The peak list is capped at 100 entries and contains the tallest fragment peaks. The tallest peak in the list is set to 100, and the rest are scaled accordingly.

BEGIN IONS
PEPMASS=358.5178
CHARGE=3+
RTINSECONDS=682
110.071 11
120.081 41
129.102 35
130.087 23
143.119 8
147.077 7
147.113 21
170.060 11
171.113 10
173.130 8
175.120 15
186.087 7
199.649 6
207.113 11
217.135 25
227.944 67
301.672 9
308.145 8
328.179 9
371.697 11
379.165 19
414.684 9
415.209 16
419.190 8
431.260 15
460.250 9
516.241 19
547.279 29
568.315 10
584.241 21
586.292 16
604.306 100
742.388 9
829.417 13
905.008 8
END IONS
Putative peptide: PFSSSHNAVK
Estimated confidence: 0.99
Mods: none; Formula: C47H72N14O15; Calculated monoisotopic mass: 1072.5302 Da; Bond coverage: 8 of 9; From protein: Creatine kinase B-type (Ckb, A0AAX6NU42); Protein's organism: Heterocephalus glaber; Order not shown by the fragments: P1-F2
Peak assignments: 120.081 immonium F, 129.102 y1-H2O+, 217.135 a2+, 130.087 y1-NH3+, 147.113 y1+, 379.165 b7++, 415.209 y8++, 431.260 y4+, 829.417 y8+, 110.071 immonium H, 371.697 y7++, 568.315 y5+, 328.179 y6++, 742.388 y7+, 414.684 b8++, 419.190 b4+

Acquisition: Species listed for the study: Mus musculus and Heterocephalus glaber. The sample: extract: in-gel tryptic digest. Digestion protease: trypsin. Instrument used: Orbitrap Exploris 480. Fragmentation used: HCD.